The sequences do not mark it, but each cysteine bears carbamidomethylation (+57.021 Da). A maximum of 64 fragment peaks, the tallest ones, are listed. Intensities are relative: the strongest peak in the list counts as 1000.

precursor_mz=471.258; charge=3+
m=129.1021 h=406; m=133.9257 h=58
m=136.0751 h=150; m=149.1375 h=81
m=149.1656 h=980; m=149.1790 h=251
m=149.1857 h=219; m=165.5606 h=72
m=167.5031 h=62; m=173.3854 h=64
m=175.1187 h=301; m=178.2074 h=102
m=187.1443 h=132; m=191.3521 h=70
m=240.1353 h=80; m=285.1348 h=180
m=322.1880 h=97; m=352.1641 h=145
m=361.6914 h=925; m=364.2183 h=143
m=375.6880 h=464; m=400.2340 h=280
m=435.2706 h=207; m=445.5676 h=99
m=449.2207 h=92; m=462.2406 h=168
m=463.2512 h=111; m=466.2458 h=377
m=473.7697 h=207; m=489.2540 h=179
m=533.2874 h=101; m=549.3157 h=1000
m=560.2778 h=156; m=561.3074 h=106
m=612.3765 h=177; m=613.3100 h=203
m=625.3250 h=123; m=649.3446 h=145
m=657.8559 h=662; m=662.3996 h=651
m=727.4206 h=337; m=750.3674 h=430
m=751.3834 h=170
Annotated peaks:
- 175.12: y1 +R
- 322.19: y2 +F
- 435.27: y3 +L
- 549.32: y4 +N
- 662.40: y5 +I
- 400.23: y6 2+ +H
- 473.77: y7 2+ +F
- 657.86: y10 2+ +PRD
- 466.25: b4
- 613.31: b5 +F
- 750.37: b6 +H
- 375.69: b6 2+
- 489.25: b8 2+ +IN
- 649.34: y10-NH3 2+
- 449.22: b4-NH3
- 285.13: internal-FH
First choice: PPRDFHINLFR
Certainty: almost certain
Modified residues: none | Chemical formula: C66H98N20O15 | Bond coverage: 8 of 10 | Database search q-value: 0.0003 | From protein: Complement C2 (EGK_14737, A0A8J8XKY4) | Position in protein: 724-734 | Peptide ends: one end was not made by the enzyme | Order not shown by the fragments: P2-D4

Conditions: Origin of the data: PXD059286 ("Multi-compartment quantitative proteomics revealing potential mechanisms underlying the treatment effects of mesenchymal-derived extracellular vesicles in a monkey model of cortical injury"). Biological source: Macaca mulatta. Sample conditions: material: depleted plasma; health: cortical injury of primary motor cortex; time: 14 days after injury (before second infusion). Digestion protease: trypsin. Fragmentation by HCD; spectra measured on Orbitrap Fusion Lumos.